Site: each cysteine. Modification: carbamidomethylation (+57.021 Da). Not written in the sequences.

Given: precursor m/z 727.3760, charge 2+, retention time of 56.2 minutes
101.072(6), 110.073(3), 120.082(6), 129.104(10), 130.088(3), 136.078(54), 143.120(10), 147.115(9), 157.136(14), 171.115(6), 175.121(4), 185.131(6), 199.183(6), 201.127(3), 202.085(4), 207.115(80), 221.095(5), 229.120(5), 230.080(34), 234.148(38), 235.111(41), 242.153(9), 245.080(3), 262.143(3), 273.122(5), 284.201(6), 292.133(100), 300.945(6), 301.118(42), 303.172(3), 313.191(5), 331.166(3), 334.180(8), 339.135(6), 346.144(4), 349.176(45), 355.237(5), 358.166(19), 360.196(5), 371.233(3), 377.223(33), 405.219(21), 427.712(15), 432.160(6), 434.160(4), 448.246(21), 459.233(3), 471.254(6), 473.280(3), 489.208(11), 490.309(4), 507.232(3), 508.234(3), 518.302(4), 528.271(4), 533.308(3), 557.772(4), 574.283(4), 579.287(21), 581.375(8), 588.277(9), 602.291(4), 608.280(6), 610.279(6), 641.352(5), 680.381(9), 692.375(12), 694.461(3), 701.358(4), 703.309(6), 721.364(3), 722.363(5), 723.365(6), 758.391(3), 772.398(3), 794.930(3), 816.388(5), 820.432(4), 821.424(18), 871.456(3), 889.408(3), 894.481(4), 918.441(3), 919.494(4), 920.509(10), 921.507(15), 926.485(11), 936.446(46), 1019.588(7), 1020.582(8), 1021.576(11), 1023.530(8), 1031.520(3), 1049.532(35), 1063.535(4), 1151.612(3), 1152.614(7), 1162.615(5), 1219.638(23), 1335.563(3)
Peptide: AYGLIDEIMVN(deam)SK
Confidence in the match: 99%
Modified residues: deamidation on N11
Elemental formula: C64H104N14O22S
Precursor mass error: +14.0 ppm
Intensity explained: 63%
Source protein: ATP-dependent Clp protease proteolytic subunit (clpP, A0AAW9JQK9)
Organism: Carnobacterium maltaromaticum
Fragment ions: y1-H2O at 129.104 | y1-NH3 at 130.088 | Y immonium at 136.078 | internal GL-CO at 143.120 | y1 at 147.115 | internal GL at 171.115 | internal ID-CO at 201.127 | a2 at 207.115 | internal YG at 221.095 | internal ID at 229.120 | y2 at 234.148 | b2 at 235.111 | internal DE at 245.080 | internal GLI at 284.201 | b3 at 292.133 | y3-H2O at 331.166 | internal YGL at 334.180 | y3 at 349.176 | internal IDE at 358.166 | a4 at 377.223 | b4 at 405.219 | y4 at 448.246 | internal IMVN(deam) at 459.233 | internal LIDE at 471.254 | internal DEIM at 489.208 | a5 at 490.309 | b5 at 518.302 | y5 at 579.287 | y6 at 692.375 | y7 at 821.424 | y8-H2O at 918.441 | y8 at 936.446 | y9-H2O at 1031.520 | y9 at 1049.532 | y10 at 1162.615 | y11 at 1219.638

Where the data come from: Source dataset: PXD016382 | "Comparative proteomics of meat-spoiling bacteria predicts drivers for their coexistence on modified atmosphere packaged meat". Recorded for this sample: material: bacterial cells; medium: meat simulation medium; time: exponential growth phase. enzyme=trypsin. Peptides were fragmented with HCD and the spectra were recorded on Q Exactive HF-X.